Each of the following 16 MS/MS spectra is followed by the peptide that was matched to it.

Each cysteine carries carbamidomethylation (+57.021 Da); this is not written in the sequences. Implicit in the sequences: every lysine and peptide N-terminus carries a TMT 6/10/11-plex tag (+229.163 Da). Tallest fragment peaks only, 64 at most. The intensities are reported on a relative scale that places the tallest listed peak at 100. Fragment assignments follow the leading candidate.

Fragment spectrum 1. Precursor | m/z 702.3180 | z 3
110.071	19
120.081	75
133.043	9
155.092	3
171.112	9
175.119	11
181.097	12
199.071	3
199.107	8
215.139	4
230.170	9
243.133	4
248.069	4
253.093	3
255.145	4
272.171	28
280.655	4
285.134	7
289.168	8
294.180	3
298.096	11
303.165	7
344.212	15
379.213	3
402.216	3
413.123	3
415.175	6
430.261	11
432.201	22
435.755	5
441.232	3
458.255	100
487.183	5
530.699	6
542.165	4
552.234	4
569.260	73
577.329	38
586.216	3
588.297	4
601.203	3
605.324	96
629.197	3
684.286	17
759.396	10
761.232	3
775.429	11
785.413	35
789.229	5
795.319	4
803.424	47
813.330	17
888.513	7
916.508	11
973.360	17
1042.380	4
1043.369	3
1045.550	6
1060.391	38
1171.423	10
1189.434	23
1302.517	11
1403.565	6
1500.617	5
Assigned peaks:
- y1 +R, 175.119
- y2 +P, 272.171
- y3 +C, 432.201
- y4 +H, 569.260
- y4++, 285.134
- y5 +D, 684.286
- y6 +E, 813.330
- y7 +C, 973.360
- y7++, 487.183
- y8 +S, 1060.391
- y8++, 530.699
- y9 +E, 1189.434
- y10 +L, 1302.517
- y11 +T, 1403.565
- y12 +P, 1500.617
- b1 +N, 344.212
- b2 +N, 458.255
- b3 +F, 605.324
- b5 +PT, 803.424
- b6 +L, 916.508
- b7 +E, 1045.550
- y2-NH3, 255.145
- y3-NH3, 415.175
- y4-NH3, 552.234
- y6-H2O, 795.319
- y8-H2O, 1042.380
- y8-NH3, 1043.369
- y9-H2O, 1171.423
- y9-H2O++, 586.216
- b2-NH3, 441.232
- b3-NH3, 588.297
- b5-H2O, 785.413
- a2, 430.261
- a3, 577.329
- a5, 775.429
- a6, 888.513
- int(PT-CO), 171.112
- int(PT-H2O), 181.097
- int(PT), 199.107
- int(TL), 215.139
- int(LE), 243.133
- int(SC), 248.069
- int(DH), 253.093
- int(HC), 298.096
- int(DHC), 413.123
- int(CEDH), 542.165
- imm. H, 110.071
- imm. F, 120.081
- imm. C(cam), 133.043
- tag ion, 230.170
Match: NNFPTLESCEDHCPR
P(correct): 0.99
Matched intensity: 93%
Protein's organism: Drosophila melanogaster

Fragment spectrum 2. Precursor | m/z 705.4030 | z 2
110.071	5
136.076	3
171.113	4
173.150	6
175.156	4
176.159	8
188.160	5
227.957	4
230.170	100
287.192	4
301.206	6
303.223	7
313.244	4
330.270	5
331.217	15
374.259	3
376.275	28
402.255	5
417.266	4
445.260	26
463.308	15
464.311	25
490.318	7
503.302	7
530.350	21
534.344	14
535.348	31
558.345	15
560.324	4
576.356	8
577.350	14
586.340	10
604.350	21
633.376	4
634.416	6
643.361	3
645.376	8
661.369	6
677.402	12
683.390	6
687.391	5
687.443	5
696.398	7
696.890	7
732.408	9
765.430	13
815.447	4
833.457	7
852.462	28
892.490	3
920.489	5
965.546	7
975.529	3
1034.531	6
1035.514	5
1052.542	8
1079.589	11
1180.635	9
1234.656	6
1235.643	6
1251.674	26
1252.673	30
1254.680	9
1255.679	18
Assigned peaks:
- y1 +K, 376.275
- y2 +N, 490.318
- y3 +S, 577.350
- y5 +ST, 765.430
- y6 +S, 852.462
- y7 +I, 965.546
- y8 +N, 1079.589
- b1 +T, 331.217
- b2 +N, 445.260
- b3 +I, 558.345
- b4 +S, 645.376
- b5 +S, 732.408
- b6 +T, 833.457
- b7 +S, 920.489
- b8 +N, 1034.531
- y3-NH3, 560.324
- y4-NH3, 661.369
- b6-H2O, 815.447
- a1, 303.223
- a2, 417.266
- a3, 530.350
- a7, 892.490
- p-H2O++, 696.398
- p-NH3++, 696.890
- tag ion, 230.170
Match: TNISSTSNK
P(correct): 0.99
Matched intensity: 50%
Protein's organism: Drosophila melanogaster

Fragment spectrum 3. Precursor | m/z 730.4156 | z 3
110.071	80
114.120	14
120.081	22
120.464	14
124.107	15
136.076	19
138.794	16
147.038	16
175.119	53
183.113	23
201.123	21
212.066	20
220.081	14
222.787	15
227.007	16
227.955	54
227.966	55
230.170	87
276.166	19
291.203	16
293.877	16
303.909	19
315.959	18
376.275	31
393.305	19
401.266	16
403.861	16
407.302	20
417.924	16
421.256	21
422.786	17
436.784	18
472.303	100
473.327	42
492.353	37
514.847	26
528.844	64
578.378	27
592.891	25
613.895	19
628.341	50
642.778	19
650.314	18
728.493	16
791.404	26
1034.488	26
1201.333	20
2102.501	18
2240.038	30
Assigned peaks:
- y1 +R, 175.119
- y2 +T, 276.166
- y6, 650.314
- y10, 1034.488
- b3++ +DKV, 401.266
- b4++ +A, 436.784
- b5++ +A, 472.303
- b6++ +L, 528.844
- b7++ +V, 578.378
- b8++ +A, 613.895
- tag ion, 230.170
Match: DKVAALVANAQSSAETR
P(correct): 0.99
Matched intensity: 32%
Protein's organism: Drosophila melanogaster

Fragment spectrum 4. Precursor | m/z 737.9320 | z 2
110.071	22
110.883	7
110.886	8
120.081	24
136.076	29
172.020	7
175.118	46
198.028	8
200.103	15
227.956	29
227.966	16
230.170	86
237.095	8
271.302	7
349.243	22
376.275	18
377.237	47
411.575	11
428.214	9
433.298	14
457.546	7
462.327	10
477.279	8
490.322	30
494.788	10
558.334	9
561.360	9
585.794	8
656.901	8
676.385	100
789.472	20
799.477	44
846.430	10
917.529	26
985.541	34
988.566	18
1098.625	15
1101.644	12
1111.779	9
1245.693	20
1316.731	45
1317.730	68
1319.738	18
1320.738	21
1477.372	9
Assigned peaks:
- y1 +R, 175.118
- y5, 558.334
- y7 +LQ, 799.477
- y9 +AD, 985.541
- y10 +I, 1098.625
- b1 +F, 377.237
- b2 +I, 490.322
- b3 +A, 561.360
- b4 +D, 676.385
- b5 +L, 789.472
- b6 +Q, 917.529
- b7 +A, 988.566
- b8 +L, 1101.644
- a1, 349.243
- a2, 462.327
- int(QA), 200.103
- int(ADLQ), 428.214
- imm. F, 120.081
- tag ion, 230.170
Match: FIADLQALAQR
P(correct): 0.99
Matched intensity: 58%
Protein's organism: Drosophila melanogaster

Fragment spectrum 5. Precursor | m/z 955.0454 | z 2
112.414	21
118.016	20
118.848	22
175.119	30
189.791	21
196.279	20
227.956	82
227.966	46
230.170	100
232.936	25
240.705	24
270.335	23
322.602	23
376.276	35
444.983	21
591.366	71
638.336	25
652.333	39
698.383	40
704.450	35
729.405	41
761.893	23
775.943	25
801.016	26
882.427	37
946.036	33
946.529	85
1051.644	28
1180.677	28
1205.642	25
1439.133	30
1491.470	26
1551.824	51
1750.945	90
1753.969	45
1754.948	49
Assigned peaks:
- y1 +K, 376.276
- y3 +SQ, 591.366
- y4 +L, 704.450
- y7 +FSL, 1051.644
- y8 +E, 1180.677
- y11++ +RVD, 775.943
- b4, 729.405
- b8, 1205.642
- p-H2O++, 946.036
- p-NH3++, 946.529
- tag ion, 230.170
Match: ERVDEFSLLSQK
P(correct): 0.99
Matched intensity: 37%
Protein's organism: Drosophila melanogaster

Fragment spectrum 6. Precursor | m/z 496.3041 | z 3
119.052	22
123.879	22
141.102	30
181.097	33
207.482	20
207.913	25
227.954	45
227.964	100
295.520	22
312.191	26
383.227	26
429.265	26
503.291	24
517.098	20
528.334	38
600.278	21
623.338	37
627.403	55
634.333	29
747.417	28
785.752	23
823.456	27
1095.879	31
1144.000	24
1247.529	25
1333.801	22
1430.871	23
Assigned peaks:
- y5, 503.291
- y6 +M, 634.333
- y7 +L, 747.417
- b2 +QA, 429.265
- b3 +V, 528.334
- b4 +V, 627.403
Match: QAVVILMGSLAR
P(correct): 0.99
Matched intensity: 24%
Protein's organism: Drosophila melanogaster

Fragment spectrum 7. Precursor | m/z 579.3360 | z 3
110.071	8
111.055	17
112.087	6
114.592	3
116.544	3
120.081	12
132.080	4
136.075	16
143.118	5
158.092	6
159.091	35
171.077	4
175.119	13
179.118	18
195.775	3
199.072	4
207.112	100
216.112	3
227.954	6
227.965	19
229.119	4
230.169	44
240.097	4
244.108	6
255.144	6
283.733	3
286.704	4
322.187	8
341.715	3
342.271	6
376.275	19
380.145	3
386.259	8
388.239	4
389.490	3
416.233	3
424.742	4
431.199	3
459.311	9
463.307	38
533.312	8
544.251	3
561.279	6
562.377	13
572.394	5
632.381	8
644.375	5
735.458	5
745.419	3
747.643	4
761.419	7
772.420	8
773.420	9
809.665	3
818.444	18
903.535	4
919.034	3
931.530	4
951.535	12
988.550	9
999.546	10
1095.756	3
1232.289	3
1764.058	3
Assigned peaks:
- y1 +K, 376.275
- y2 +S, 463.307
- y3 +V, 562.377
- b3 +TTT, 533.312
- b4 +V, 632.381
- b5 +E, 761.419
- b6 +G, 818.444
- b7 +L, 931.530
- b8 +G, 988.550
- a7, 903.535
- imm. W, 159.091
- tag ion, 230.169
Match: TTTVEGLGWVSK
P(correct): 0.99
Matched intensity: 33%
Protein's organism: Drosophila melanogaster

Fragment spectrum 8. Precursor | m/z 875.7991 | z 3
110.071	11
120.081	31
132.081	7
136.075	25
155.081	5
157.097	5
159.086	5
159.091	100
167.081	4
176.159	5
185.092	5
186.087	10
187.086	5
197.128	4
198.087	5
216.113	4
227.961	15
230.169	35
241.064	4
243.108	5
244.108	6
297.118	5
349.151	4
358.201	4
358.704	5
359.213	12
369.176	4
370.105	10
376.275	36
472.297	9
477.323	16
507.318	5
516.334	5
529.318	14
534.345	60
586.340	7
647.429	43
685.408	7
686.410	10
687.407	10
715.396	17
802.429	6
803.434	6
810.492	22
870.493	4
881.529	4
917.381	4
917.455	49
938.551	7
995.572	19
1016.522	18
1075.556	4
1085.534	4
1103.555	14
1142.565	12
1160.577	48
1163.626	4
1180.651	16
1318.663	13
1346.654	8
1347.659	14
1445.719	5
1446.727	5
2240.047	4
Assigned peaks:
- y1 +K, 376.275
- y2 +T, 477.323
- y3 +G, 534.345
- y4 +L, 647.429
- y5 +Y, 810.492
- y6 +A, 881.529
- y7 +G, 938.551
- y8 +G, 995.572
- y10 +GQ, 1180.651
- b1 +E, 359.213
- b2 +L, 472.297
- b3 +G, 529.318
- b4 +W, 715.396
- b5 +S, 802.429
- b6 +D, 917.455
- b7 +V, 1016.522
- b8 +S, 1103.555
- b9 +G, 1160.577
- b10 +W, 1346.654
- b11 +V, 1445.719
- y3-H2O, 516.334
- y10-NH3, 1163.626
- b9-H2O, 1142.565
- a4, 687.407
- a8, 1075.556
- a10, 1318.663
- int(VG), 157.097
- int(GQ), 186.087
- int(GW-CO), 216.113
- int(GQG), 243.108
- int(GW), 244.108
- int(GGAY), 349.151
- imm. Y, 136.075
- imm. W, 159.091
- tag ion, 230.169
- b5 isotope, 803.434
- b10 isotope, 1347.659
- b11 isotope, 1446.727
Match: ELGWSDVSGWVGQGGAYLGTK
P(correct): 0.99
Matched intensity: 79%

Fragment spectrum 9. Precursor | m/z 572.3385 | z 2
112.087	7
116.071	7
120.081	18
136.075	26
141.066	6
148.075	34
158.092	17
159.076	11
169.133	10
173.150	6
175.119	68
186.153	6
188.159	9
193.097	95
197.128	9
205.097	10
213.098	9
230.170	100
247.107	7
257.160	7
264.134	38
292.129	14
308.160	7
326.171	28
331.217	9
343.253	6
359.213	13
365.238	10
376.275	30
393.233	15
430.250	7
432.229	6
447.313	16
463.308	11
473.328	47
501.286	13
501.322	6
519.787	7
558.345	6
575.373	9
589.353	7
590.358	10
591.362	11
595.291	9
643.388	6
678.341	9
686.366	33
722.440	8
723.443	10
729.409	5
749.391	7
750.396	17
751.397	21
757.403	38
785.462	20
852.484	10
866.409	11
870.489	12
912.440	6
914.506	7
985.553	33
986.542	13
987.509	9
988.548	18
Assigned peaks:
- y1 +R, 175.119
- y6, 643.388
- y8 +AA, 785.462
- y8++, 393.233
- b1 +E, 359.213
- b2 +A, 430.250
- b3 +A, 501.286
- b5 +AN, 686.366
- b6 +A, 757.403
- b7 +L, 870.489
- y1-NH3, 158.092
- y2-NH3, 257.160
- b7-H2O, 852.484
- a1, 331.217
- a6, 729.409
- imm. R-NH3, 112.087
- tag ion, 230.170
Match: EAAANALVR
P(correct): 0.99
Matched intensity: 35%

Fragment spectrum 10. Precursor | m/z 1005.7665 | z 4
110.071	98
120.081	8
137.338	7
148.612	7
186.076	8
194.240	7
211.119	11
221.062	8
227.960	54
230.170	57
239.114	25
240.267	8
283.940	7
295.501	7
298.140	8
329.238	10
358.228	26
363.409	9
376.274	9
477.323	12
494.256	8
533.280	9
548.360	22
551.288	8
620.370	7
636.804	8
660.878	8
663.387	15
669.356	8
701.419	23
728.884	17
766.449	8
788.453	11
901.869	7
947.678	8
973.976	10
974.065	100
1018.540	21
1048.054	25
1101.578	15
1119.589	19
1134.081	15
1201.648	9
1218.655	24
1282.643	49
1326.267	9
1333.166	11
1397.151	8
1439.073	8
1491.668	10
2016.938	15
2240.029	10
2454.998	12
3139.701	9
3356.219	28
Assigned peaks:
- y1 +K, 376.274
- y2 +T, 477.323
- y3 +A, 548.360
- y4 +D, 663.387
- y16++, 1048.054
- y18++ +GD, 1134.081
- y21++ +PAE, 1282.643
- y22++ +T, 1333.166
- b1 +Q, 358.228
- b4 +PFV, 701.419
- b5 +S, 788.453
- b7 +TE, 1018.540
- b8 +T, 1119.589
- b9 +V, 1218.655
- b11++ +HT, 728.884
- b8-H2O, 1101.578
- b10-H2O++, 669.356
- int(HT-CO), 211.119
- int(HT), 239.114
- int(PAE), 298.140
- imm. H, 110.071
- imm. F, 120.081
- tag ion, 230.170
Match: QPFVSTETVHTPAEGDFSNVRPINFEIDDATK
P(correct): 0.90
Matched intensity: 55%
Protein's organism: Drosophila melanogaster

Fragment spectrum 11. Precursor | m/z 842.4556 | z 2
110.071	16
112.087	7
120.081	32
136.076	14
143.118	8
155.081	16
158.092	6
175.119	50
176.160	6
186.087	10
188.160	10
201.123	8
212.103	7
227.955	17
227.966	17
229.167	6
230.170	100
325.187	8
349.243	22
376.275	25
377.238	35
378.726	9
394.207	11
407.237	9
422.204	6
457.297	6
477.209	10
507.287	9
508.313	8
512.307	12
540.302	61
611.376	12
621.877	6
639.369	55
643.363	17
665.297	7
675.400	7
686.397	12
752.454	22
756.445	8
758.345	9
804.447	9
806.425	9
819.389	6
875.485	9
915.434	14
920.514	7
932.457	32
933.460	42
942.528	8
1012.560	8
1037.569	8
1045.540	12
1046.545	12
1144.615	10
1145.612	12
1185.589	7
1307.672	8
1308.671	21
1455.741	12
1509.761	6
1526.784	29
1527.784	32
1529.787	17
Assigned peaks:
- y1 +R, 175.119
- y6, 665.297
- y9 +PGI, 932.457
- y10 +I, 1045.540
- y11 +V, 1144.615
- y12 +Y, 1307.672
- b1 +F, 377.238
- b2 +Y, 540.302
- b3 +V, 639.369
- b4 +I, 752.454
- y1-NH3, 158.092
- y4-NH3, 477.209
- y9-NH3, 915.434
- a1, 349.243
- a2, 512.307
- a3, 611.376
- int(PGIG), 325.187
- imm. R-NH3, 112.087
- imm. F, 120.081
- imm. Y, 136.076
- tag ion, 230.170
- y10 isotope, 1046.545
- y11 isotope, 1145.612
Match: FYVIPGIGNFGDR
P(correct): 0.99
Matched intensity: 53%
Protein's organism: Drosophila melanogaster

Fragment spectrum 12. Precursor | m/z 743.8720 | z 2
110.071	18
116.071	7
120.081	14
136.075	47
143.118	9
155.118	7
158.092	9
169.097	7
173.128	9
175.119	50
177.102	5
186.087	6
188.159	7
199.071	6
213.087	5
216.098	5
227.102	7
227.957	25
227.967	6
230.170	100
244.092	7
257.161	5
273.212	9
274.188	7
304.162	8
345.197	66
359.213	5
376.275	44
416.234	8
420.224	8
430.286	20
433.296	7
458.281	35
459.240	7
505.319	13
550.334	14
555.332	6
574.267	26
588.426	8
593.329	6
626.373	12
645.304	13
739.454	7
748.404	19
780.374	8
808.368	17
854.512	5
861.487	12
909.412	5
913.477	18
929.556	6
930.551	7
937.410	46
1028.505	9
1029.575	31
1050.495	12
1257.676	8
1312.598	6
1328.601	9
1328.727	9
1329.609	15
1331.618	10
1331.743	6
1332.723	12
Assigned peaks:
- y1 +R, 175.119
- y2 +V, 274.188
- y4 +LY, 550.334
- y7 +AYE, 913.477
- y8 +D, 1028.505
- b2 +ND, 459.240
- b3 +D, 574.267
- b4 +A, 645.304
- b5 +Y, 808.368
- b6 +E, 937.410
- b7 +L, 1050.495
- y1-NH3, 158.092
- y2-NH3, 257.161
- y3-NH3, 420.224
- a5, 780.374
- a6, 909.412
- imm. Y, 136.075
- tag ion, 230.170
Match: NDDAYELYVR
P(correct): 0.98
Matched intensity: 42%
Protein's organism: Drosophila melanogaster

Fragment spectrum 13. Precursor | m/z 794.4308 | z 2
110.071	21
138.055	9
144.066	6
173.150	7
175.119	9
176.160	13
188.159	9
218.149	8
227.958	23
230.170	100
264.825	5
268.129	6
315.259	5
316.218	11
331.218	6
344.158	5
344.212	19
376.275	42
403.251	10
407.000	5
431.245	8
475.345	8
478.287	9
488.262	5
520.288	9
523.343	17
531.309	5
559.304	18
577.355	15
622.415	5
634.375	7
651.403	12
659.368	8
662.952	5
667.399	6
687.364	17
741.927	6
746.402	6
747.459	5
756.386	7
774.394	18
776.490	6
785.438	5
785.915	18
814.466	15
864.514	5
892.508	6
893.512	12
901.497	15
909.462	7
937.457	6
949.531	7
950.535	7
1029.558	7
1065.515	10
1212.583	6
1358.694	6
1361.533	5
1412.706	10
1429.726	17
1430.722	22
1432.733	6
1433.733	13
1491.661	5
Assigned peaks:
- y1 +K, 376.275
- y2 +F, 523.343
- y3 +Q, 651.403
- y4 +Y, 814.466
- y5 +S, 901.497
- y6 +Q, 1029.558
- b1 +N, 344.212
- b2 +S, 431.245
- b3 +Q, 559.304
- b4 +Q, 687.364
- b5 +S, 774.394
- b6 +Y, 937.457
- b7 +Q, 1065.515
- b8 +F, 1212.583
- y3-NH3, 634.375
- b5-H2O, 756.386
- a1, 316.218
- a2, 403.251
- a3, 531.309
- a4, 659.368
- a5, 746.402
- a6, 909.462
- p-NH3++, 785.915
- int(SQQ), 344.158
- tag ion, 230.170
Match: NSQQSYQFK
P(correct): 0.99
Matched intensity: 54%
Protein's organism: Drosophila melanogaster

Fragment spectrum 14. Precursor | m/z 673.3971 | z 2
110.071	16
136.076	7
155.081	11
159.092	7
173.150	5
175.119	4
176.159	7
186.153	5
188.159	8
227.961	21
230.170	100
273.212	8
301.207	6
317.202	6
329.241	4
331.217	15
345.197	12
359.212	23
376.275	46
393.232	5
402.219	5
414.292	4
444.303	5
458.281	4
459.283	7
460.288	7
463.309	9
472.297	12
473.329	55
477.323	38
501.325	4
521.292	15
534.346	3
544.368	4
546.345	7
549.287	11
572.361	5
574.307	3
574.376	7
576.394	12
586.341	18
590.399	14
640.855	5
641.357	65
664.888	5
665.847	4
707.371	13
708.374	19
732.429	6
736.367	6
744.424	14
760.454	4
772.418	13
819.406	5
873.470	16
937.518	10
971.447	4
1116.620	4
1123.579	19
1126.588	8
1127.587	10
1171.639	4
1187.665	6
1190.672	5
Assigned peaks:
- y1 +K, 376.275
- y2 +P, 473.329
- y3 +T, 574.376
- y4 +W, 760.454
- b1 +E, 359.212
- b2 +L, 472.297
- b3 +N, 586.341
- b4 +W, 772.418
- b5 +T, 873.470
- a1, 331.217
- a2, 444.303
- a4, 744.424
- p-NH3++, 664.888
- imm. W, 159.092
- tag ion, 230.170
Match: ELNWTPK
P(correct): 0.99
Matched intensity: 42%
Protein's organism: Drosophila melanogaster

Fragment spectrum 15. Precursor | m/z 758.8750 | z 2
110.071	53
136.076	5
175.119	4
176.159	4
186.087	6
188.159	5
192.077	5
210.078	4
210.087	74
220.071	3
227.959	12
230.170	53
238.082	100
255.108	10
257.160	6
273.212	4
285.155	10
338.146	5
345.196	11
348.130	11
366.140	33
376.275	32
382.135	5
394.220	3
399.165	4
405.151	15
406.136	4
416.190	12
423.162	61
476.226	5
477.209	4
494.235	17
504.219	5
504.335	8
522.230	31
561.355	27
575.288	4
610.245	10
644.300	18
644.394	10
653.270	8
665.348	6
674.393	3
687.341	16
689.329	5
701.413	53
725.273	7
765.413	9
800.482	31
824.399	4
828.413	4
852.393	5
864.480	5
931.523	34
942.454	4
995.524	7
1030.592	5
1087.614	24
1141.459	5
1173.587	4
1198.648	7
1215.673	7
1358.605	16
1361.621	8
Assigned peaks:
- y1 +K, 376.275
- y3 +CE, 665.348
- y4 +Y, 828.413
- y5 +N, 942.454
- b1 +D, 345.196
- b3 +TE, 575.288
- b4 +N, 689.329
- b5 +Y, 852.393
- b7 +CE, 1141.459
- a5, 824.399
- imm. Y, 136.076
- tag ion, 230.170
Match: DTENYCEK
P(correct): 0.90
Matched intensity: 14%

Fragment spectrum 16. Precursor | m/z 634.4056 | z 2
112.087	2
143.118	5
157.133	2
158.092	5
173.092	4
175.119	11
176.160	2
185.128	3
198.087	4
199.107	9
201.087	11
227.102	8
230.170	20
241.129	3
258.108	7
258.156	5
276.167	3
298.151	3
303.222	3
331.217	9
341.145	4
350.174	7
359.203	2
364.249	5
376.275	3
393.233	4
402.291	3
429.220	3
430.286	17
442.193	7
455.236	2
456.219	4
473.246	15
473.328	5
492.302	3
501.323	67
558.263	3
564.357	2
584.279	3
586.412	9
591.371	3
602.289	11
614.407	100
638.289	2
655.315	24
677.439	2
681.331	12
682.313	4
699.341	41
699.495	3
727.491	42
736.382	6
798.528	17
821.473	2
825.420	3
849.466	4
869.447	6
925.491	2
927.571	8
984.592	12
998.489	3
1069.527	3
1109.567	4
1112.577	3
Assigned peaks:
- y1 +K, 376.275
- y3 +TS, 564.357
- y4 +L, 677.439
- b1 +Y, 393.233
- b2 +V, 492.302
- b3 +V, 591.371
- tag ion, 230.170
Match: YVVLTSK
P(correct): 0.90
Matched intensity: 6%
Protein's organism: Drosophila melanogaster

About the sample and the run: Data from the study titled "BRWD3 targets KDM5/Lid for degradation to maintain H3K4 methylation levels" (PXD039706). The specimen is from Drosophila melanogaster. Recorded for this sample: material: embryos; time: 18-24 h after egg laying; extract: anti-HA immunoprecipitation; mixed conditions: BRWD3-HA IP and Oregon-R control IP, 3 replicates each. Protease used: trypsin. These are HCD spectra acquired on Orbitrap Fusion.